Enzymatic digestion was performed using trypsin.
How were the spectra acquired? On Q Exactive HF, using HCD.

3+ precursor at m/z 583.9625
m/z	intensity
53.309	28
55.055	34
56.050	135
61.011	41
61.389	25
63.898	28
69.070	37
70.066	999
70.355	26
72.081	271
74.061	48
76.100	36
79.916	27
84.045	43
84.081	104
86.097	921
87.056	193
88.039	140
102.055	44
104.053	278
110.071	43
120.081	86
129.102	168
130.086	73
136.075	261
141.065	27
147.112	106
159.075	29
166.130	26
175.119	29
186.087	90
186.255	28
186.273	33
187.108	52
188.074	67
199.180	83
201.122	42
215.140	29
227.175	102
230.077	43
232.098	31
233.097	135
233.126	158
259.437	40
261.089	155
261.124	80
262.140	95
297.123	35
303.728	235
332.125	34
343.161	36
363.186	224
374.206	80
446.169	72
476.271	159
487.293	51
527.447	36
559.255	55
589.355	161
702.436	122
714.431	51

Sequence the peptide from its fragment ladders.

The precursor at m/z 583.9625 with charge 3+ has a neutral mass of 1748.866 Da.

y ions read from the C-terminal end; the starting point is water plus a proton (19.018):
y1 147.112: +128.094 = K
y2 262.140: +115.028 = D
y3 363.186: +101.046 = T
y4 476.271: +113.085 = L/I
y5 589.355: +113.084 = L/I
y6 702.436: +113.081 = L/I
Interval from the last y ion to the full peptide (MH+): 1047.44 = an open gap

b ladder from the N-terminus, baseline proton = 1.007:
b2 261.089: +260.082 = a mass that would fit E + M
b3 332.125: +71.036 = A
b4 446.169: +114.044 = N
b5 559.255: +113.086 = L/I

The complement of y 702.436 lies 489.19 from b 559.255: an open gap

Putting the steps together: [260.082 Da]ANL[489.19 Da]LLLTDK. This is not a full sequence. Leu and Ile weigh the same, so both are written L.

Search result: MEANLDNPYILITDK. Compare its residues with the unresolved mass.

260.082: ME, 260.083 by calculation
489.19: DNPY, 489.186 by calculation
Whole peptide: calculated 1748.865 Da, measured 1748.866.

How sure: almost certain, 99%
Assigned peaks:
y1: 147.112
y1++: 74.061
y2: 262.140
y3: 363.186
y4: 476.271
y5: 589.355
y6: 702.436
b2: 261.089
b3: 332.125
b4: 446.169
b5: 559.255
y1-H2O: 129.102
y1-NH3: 130.086
a2: 233.097
internal AN: 186.087
internal IL-CO: 199.180
internal IT: 215.140
internal IL: 227.175
internal DN: 230.077
internal PY-CO: 233.126
internal PY: 261.124
internal NLD: 343.161
internal PYI: 374.206
internal PYIL: 487.293
imm P: 70.066
imm E-H2O: 84.045
imm K-NH3: 84.081
imm L/I: 86.097
imm N: 87.056
imm D: 88.039
imm E: 102.055
imm M: 104.053
imm Y: 136.075